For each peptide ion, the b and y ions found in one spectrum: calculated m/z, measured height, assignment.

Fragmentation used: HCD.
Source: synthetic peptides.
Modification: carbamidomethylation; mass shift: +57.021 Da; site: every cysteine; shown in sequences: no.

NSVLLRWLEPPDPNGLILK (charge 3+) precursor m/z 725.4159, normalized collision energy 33
147.113 : 17 [y1] | 202.082 : 13 [b2] | 260.197 : 13 [y2] | 301.151 : 18 [b3] | 329.218 : 4 [y6(2+)]
373.281 : 4 [y3] | 377.745 : 6 [y7(2+)] | 414.235 : 4 [b4] | 483.785 : 10 [y9(2+)] | 532.311 : 100 [y10(2+)]
543.386 : 7 [y5] | 683.420 : 7 [b6] | 754.482 : 52 [y7] | 869.499 : 16 [b7] | 869.509 : 16 [y8]
881.007 : 6 [y15(2+)] | 937.549 : 15 [y16(2+)] | 966.562 : 19 [y9] | 982.583 : 14 [b8] | 987.083 : 8 [y17(2+)]
1063.615 : 40 [y10] | 1111.626 : 88 [b9]

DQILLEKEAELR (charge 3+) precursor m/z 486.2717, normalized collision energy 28
175.119 : 5 [y1] | 244.093 : 54 [b2] | 288.203 : 15 [y2] | 357.177 : 10 [b3] | 373.214 : 14 [y6(2+)]
417.246 : 6 [y3] | 420.745 : 1 [b7(2+)] | 437.735 : 14 [y7(2+)] | 470.261 : 4 [b4] | 485.266 : 3 [b8(2+)]
488.283 : 14 [y4] | 494.277 : 49 [y8(2+)] | 550.819 : 89 [y9(2+)] | 583.345 : 1 [b5] | 607.361 : 100 [y10(2+)]
617.325 : 19 [y5] | 671.390 : 2 [y11(2+)] | 712.388 : 1 [b6] | 745.420 : 38 [y6] | 874.463 : 14 [y7]
969.525 : 1 [b8] | 987.547 : 8 [y8] | 1100.631 : 1 [y9]

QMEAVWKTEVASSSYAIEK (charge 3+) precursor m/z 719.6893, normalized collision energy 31
147.113 : 31 [y1] | 260.106 : 20 [b2] | 276.155 : 31 [y2] | 389.149 : 20 [b3] | 389.239 : 27 [y3]
460.186 : 6 [b4] | 460.277 : 22 [y4] | 623.340 : 19 [y5] | 706.867 : 10 [y13(2+)] | 710.372 : 50 [y6]
797.404 : 51 [y7] | 799.907 : 23 [y14(2+)] | 849.441 : 7 [y15(2+)] | 884.436 : 100 [y8] | 884.959 : 8 [y16(2+)]
949.481 : 29 [y17(2+)] | 955.473 : 100 [y9] | 1054.542 : 37 [y10] | 1183.584 : 21 [y11] | 1284.632 : 39 [y12]

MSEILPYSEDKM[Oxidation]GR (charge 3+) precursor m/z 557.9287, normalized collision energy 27
175.119 : 1 [y1] | 219.080 : 13 [b2] | 232.140 : 1 [y2] | 254.139 : 1 [y4(2+)] | 311.652 : 1 [y5(2+)]
348.122 : 9 [b3] | 379.176 : 1 [y3] | 419.690 : 3 [y7(2+)] | 461.206 : 5 [b4] | 501.221 : 3 [y8(2+)]
507.271 : 3 [y4] | 549.748 : 100 [y9(2+)] | 574.291 : 7 [b5] | 606.290 : 47 [y10(2+)] | 622.298 : 2 [y5]
662.832 : 20 [y11(2+)] | 671.343 : 1 [b6] | 727.353 : 26 [y12(2+)] | 751.340 : 2 [y6] | 770.869 : 47 [y13(2+)]
838.372 : 7 [y7] | 1001.436 : 4 [y8] | 1098.488 : 29 [y9] | 1211.573 : 2 [y10] | 1324.657 : 1 [y11]

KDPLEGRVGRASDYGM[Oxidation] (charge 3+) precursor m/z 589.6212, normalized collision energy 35
166.053 : 16 [y1] | 223.075 : 8 [y2] | 244.129 : 17 [b2] | 341.182 : 1 [b3] | 386.138 : 2 [y3]
583.309 : 1 [b5] | 592.777 : 11 [y11(2+)] | 657.299 : 5 [y12(2+)] | 691.363 : 6 [b13(2+)] | 713.841 : 8 [y13(2+)]
762.367 : 100 [y14(2+)] | 801.405 : 3 [b15(2+)] | 819.881 : 17 [y15(2+)] | 872.357 : 1 [y8] | 971.425 : 1 [y9]

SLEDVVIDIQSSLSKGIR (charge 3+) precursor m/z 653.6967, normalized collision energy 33
175.119 : 9 [y1] | 201.123 : 100 [b2] | 288.203 : 1 [y2] | 330.166 : 10 [b3] | 345.224 : 15 [y3]
424.253 : 5 [y8(2+)] | 445.193 : 26 [b4] | 473.319 : 7 [y4] | 488.283 : 12 [y9(2+)] | 544.261 : 11 [b5]
544.825 : 33 [y10(2+)] | 560.352 : 18 [y5] | 602.338 : 46 [y11(2+)] | 643.330 : 2 [b6] | 658.880 : 75 [y12(2+)]
673.436 : 11 [y6] | 708.414 : 67 [y13(2+)] | 757.949 : 20 [y14(2+)] | 760.468 : 21 [y7] | 815.462 : 29 [y15(2+)]
847.500 : 63 [y8] | 879.983 : 37 [y16(2+)] | 975.558 : 56 [y9] | 1088.642 : 20 [y10] | 1203.669 : 55 [y11]
1316.753 : 28 [y12] | 1415.822 : 4 [y13]

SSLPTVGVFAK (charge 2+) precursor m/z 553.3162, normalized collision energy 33
147.113 : 7 [y1] | 175.071 : 10 [b2] | 218.150 : 6 [y2] | 288.155 : 1 [b3] | 365.218 : 16 [y3]
409.742 : 60 [y8(2+)] | 464.287 : 3 [y4] | 466.284 : 2 [y9(2+)] | 521.308 : 21 [y5] | 620.377 : 24 [y6]
721.424 : 29 [y7] | 818.477 : 100 [y8] | 931.561 : 5 [y9]

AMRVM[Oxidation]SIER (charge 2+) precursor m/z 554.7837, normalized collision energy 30
175.119 : 100 [y1] | 203.085 : 7 [b2] | 359.186 : 18 [b3] | 417.246 : 5 [y3] | 504.278 : 11 [y4]
651.313 : 15 [y5] | 750.381 : 18 [y6] | 805.406 : 16 [b7] | 934.448 : 49 [b8]

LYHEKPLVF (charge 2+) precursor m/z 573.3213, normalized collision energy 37
166.086 : 100 [y1] | 265.155 : 58 [y2] | 277.155 : 14 [b2] | 384.706 : 24 [b6(2+)] | 414.214 : 95 [b3]
435.248 : 75 [y7(2+)] | 441.248 : 19 [b7(2+)] | 475.292 : 50 [y4] | 490.782 : 5 [b8(2+)] | 516.779 : 14 [y8(2+)]
543.256 : 52 [b4] | 603.386 : 38 [y5] | 671.351 : 32 [b5] | 732.429 : 23 [y6] | 768.404 : 28 [b6]
869.488 : 29 [y7] | 881.488 : 23 [b7] | 980.556 : 7 [b8]

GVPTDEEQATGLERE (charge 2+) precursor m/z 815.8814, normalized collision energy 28
148.060 : 1 [y1] | 157.097 : 1 [b2] | 254.150 : 1 [b3] | 304.162 : 2 [y2] | 355.198 : 1 [b4]
433.204 : 3 [y3] | 470.225 : 1 [b5] | 546.288 : 1 [y4] | 599.267 : 1 [b6] | 603.310 : 6 [y5]
638.786 : 1 [y11(2+)] | 689.310 : 1 [y12(2+)] | 704.357 : 7 [y6] | 728.310 : 1 [b7] | 737.836 : 100 [y13(2+)]
742.355 : 1 [b14(2+)] | 775.394 : 7 [y7] | 787.371 : 1 [y14(2+)] | 856.368 : 1 [b8] | 903.453 : 5 [y8]
927.405 : 1 [b9] | 1028.453 : 1 [b10] | 1032.496 : 4 [y9] | 1161.538 : 2 [y10] | 1198.559 : 1 [b12]
1276.565 : 5 [y11] | 1377.613 : 3 [y12] | 1474.666 : 3 [y13]

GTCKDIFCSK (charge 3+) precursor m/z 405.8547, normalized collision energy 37
147.113 : 47 [y1] | 159.076 : 20 [b2] | 197.591 : 2 [y3(2+)] | 234.145 : 87 [y2] | 271.126 : 17 [y4(2+)]
319.107 : 4 [b3] | 394.175 : 100 [y3] | 447.202 : 2 [b4] | 449.229 : 3 [y7(2+)] | 529.244 : 4 [y8(2+)]
541.244 : 60 [y4] | 562.229 : 28 [b5] | 654.328 : 12 [y5] | 769.355 : 26 [y6] | 897.450 : 2 [y7]